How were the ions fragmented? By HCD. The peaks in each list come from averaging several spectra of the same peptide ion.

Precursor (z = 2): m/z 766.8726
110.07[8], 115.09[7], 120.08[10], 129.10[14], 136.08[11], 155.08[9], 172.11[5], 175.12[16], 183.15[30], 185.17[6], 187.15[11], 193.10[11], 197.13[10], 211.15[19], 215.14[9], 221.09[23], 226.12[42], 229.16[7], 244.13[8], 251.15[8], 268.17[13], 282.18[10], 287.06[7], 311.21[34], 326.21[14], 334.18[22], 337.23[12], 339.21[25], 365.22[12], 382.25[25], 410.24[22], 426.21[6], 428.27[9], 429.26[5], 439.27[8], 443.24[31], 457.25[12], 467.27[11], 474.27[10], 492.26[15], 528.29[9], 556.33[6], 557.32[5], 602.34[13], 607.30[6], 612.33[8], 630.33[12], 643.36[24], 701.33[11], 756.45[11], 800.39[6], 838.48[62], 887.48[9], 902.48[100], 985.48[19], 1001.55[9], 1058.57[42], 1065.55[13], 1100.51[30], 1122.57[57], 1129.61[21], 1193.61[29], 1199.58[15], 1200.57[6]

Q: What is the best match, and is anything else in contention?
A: GYLVDGQVFEYSR
Est. probability: 99%
Not ruled out: n/a

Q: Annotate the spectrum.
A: imm(F) 120.08, imm(Y) 136.08, y1 175.12, a2 193.10, b2 221.09, b3 334.18, y5 701.33, y6 800.39, y8 985.48, y9 1100.51, y10 1199.58, y10 iso1 1200.57